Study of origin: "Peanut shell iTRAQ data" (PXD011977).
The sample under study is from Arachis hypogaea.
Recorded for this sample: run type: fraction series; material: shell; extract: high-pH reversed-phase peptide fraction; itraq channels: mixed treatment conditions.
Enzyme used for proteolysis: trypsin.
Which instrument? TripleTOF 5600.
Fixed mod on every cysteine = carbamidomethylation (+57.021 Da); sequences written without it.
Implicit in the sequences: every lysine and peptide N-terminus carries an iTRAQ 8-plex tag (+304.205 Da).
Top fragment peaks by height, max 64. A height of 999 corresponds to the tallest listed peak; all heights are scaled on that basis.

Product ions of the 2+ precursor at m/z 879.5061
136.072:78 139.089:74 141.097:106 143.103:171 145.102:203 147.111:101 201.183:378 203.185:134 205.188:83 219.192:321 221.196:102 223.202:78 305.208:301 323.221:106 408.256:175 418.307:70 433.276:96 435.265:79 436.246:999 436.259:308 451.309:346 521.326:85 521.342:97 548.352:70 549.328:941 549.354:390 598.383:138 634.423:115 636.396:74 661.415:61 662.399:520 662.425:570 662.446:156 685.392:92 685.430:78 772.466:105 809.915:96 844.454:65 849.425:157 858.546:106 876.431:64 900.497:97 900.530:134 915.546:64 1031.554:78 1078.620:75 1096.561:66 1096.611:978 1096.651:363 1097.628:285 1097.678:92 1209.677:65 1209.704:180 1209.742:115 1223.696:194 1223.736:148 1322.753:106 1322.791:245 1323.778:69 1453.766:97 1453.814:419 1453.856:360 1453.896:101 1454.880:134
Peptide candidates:
1) MILPVGASSFK (99%)
Precursor error: -22.4 ppm
Peptide ends: one end was not made by the enzyme
Fragment matches: {"y1": 451.309, "y2": 598.383, "y3": 685.430, "y4": 772.466, "y6": 900.497, "y8": 1096.611, "y9": 1209.704, "y10": 1322.791, "b1": 436.259, "b2": 549.328, "b3": 662.425, "b5": 858.546, "b6": 915.546, "y8-H2O": 1078.620, "a1": 408.256, "a2": 521.342, "a3": 634.423, "intact tag": 305.208, "y8 M+1": 1097.628, "y10 M+1": 1323.778}